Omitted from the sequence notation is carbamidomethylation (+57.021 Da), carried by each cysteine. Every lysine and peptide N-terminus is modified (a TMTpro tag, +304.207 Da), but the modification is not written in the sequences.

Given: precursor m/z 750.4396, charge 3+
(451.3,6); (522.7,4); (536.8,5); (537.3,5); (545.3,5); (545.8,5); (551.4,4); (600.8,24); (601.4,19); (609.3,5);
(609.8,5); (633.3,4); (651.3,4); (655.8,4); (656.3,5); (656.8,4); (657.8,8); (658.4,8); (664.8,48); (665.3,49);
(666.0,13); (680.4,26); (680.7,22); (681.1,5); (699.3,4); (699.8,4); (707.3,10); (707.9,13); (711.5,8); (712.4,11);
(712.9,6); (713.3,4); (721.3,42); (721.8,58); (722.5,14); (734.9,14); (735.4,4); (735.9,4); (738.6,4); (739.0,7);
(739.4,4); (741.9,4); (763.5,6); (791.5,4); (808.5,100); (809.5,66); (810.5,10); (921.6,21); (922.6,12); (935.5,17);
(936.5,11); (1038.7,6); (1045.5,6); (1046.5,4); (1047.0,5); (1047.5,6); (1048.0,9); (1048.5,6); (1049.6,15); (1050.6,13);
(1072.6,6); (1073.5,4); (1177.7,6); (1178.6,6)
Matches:
1. FVLVGDHQQLPPLVLNR: 99%
Chemical formula: C98[13C]7H170N26[15N]2O26
Share of listed intensity explained: 52%
Bond coverage: 8 of 16
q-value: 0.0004
From protein: DNA replication ATP-dependent helicase/nuclease DNA2 (DNA2, P51530)
Position in protein: 782-798
Observed mass: 2248.297 Da
Fragment assignments: [(536.8, "b7 2+"), (551.4, "b2"), (600.8, "b8 2+"), (657.8, "y11 2+"), (665.3, "b9 2+"), (711.5, "y6"), (712.4, "b10-H2O 2+"), (721.8, "b10 2+"), (763.5, "b4"), (791.5, "y7-NH3"), (808.5, "y7"), (809.5, "y7 iso1"), (921.6, "y8"), (922.6, "y8 iso1"), (935.5, "b6"), (936.5, "b6 iso1"), (1049.6, "y9"), (1072.6, "b7"), (1073.5, "b7 iso1"), (1177.7, "y10")]

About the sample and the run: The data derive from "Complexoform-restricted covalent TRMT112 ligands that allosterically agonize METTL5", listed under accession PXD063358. The sample was prepared from Homo sapiens. Sample conditions: strain: Ramos; material: cells; extract: streptavidin enrichment of probe-labelled proteins (protein-directed ABPP); method: TMT multiplex, MS3, Orbitrap; multiplexed conditions: DMSO or competitors FWG-1A, FWG-1B, FWG-2A, FWG-2B (50 µM, 3 h) followed by alkyne probes FWG-3A, FWG-3B, FWG-4A, FWG-4B (10 µM, 1 h); fraction: 10. Proteins were cut into peptides with trypsin. Fragmentation mode: CID. Fragments were measured at unit resolution, so match them within 0.5 m/z.